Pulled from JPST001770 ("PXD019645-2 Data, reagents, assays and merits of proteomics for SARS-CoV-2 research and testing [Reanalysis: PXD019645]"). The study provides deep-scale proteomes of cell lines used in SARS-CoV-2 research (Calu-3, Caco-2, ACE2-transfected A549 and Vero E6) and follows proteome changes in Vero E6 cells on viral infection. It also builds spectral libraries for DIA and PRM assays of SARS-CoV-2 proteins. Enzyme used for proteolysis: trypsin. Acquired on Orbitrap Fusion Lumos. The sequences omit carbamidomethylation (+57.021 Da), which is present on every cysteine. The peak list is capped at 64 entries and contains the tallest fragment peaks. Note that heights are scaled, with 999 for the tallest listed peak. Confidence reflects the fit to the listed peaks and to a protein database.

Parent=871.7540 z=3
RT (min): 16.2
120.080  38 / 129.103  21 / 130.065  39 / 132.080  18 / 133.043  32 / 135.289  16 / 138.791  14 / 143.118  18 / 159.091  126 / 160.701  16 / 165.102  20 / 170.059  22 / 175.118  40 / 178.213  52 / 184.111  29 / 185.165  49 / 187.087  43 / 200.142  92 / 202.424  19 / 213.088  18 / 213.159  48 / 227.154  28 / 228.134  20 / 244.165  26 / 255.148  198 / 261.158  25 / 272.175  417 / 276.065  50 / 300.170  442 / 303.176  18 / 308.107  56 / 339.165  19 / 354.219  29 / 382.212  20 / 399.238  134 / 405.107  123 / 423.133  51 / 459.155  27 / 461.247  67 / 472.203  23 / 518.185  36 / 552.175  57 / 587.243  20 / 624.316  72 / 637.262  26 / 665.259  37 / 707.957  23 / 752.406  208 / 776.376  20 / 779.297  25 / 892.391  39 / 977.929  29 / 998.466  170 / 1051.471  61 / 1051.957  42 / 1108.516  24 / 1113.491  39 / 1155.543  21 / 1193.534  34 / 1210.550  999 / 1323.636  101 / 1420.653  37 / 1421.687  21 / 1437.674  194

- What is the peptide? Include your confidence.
  WLVLFCDEINLPDMDKYGTQR
P(correct): 0.99

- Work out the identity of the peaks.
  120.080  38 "Imm-F" / 129.103  21 "n/a" / 130.065  39 "n/a" / 132.080  18 "n/a" / 133.043  32 "Imm-C(cam)" / 135.289  16 "n/a" / 138.791  14 "n/a" / 143.118  18 "n/a" / 159.091  126 "Imm-W" / 160.701  16 "n/a" / 165.102  20 "n/a" / 170.059  22 "n/a" / 175.118  40 "y1" / 178.213  52 "n/a" / 184.111  29 "n/a" / 185.165  49 "internal LV-CO" / 187.087  43 "n/a" / 200.142  92 "n/a" / 202.424  19 "n/a" / 213.088  18 "internal PD" / 213.159  48 "internal LV" / 227.154  28 "n/a" / 228.134  20 "internal IN" / 244.165  26 "n/a" / 255.148  198 "n/a" / 261.158  25 "internal LF" / 272.175  417 "a2" / 276.065  50 "internal CD" / 300.170  442 "b2" / 303.176  18 "y2" / 308.107  56 "internal FC" / 339.165  19 "n/a" / 354.219  29 "n/a" / 382.212  20 "n/a" / 399.238  134 "b3" / 405.107  123 "internal CDE" / 423.133  51 "internal FCD" / 459.155  27 "internal PDMD" / 461.247  67 "y4" / 472.203  23 "internal DEIN" / 518.185  36 "n/a" / 552.175  57 "internal FCDE" / 587.243  20 "n/a" / 624.316  72 "y5" / 637.262  26 "n/a" / 665.259  37 "n/a" / 707.957  23 "n/a" / 752.406  208 "y6" / 776.376  20 "n/a" / 779.297  25 "n/a" / 892.391  39 "n/a" / 977.929  29 "y16^2+" / 998.466  170 "y8" / 1051.471  61 "y17^2+" / 1051.957  42 "n/a" / 1108.516  24 "n/a" / 1113.491  39 "y9" / 1155.543  21 "n/a" / 1193.534  34 "y10-NH3" / 1210.550  999 "y10" / 1323.636  101 "y11" / 1420.653  37 "y12-NH3" / 1421.687  21 "n/a" / 1437.674  194 "y12"